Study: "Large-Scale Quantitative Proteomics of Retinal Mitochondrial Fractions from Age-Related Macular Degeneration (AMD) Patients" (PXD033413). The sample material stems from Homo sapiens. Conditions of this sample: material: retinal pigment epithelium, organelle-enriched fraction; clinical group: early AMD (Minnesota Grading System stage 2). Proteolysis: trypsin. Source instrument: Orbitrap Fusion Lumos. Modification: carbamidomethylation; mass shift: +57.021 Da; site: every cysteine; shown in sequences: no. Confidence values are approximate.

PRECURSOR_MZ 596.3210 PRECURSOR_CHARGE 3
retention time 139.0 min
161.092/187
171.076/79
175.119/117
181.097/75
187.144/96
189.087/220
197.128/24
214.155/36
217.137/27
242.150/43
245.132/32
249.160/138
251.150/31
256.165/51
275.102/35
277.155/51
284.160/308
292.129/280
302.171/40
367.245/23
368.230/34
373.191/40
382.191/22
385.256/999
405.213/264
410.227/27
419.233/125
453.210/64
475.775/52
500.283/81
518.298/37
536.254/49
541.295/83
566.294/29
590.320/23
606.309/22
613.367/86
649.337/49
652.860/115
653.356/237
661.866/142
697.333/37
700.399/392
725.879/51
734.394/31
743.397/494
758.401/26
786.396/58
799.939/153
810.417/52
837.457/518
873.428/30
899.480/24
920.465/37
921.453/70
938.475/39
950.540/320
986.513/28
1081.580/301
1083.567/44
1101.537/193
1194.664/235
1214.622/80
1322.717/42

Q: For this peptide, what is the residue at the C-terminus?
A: Arginine [R].

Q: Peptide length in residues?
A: Its length is 15 residues.

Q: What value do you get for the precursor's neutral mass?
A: 1785.941 Da, i.e. (m/z − 1.00728) × 3.

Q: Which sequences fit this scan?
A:
1. STIYQLMLHSLDPLR (confidence 99%)

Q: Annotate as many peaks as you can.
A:
y1: 175.119
y3: 385.256
y4: 500.283
y5: 613.367
y6: 700.399
y7: 837.457
y7²⁺: 419.233
y8: 950.540
y8²⁺: 475.775
y9: 1081.580
y9²⁺: 541.295
y10: 1194.664
y11: 1322.717
y11²⁺: 661.866
y12²⁺: 743.397
y13²⁺: 799.939
b2: 189.087
b3: 302.171
y3-H2O: 367.245
y3-NH3: 368.230
y7-H2O²⁺: 410.227
y11-H2O²⁺: 652.860
y11-NH3²⁺: 653.356
y12-H2O²⁺: 734.394
b2-H2O: 171.076
b3-H2O: 284.160
a2: 161.092
prec-H2O³⁺: 590.320
internal QL-CO: 214.155
internal LM-CO: 217.137
internal QL: 242.150
internal LM: 245.132
internal IY-CO: 249.160
internal LH: 251.150
internal IY: 277.155
internal YQ: 292.129
internal QLM: 373.191
internal MLH: 382.191
internal IYQ: 405.213
internal HSLD: 453.210
internal IYQL: 518.298
internal YQLM: 536.254

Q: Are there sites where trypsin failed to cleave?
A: No site was missed.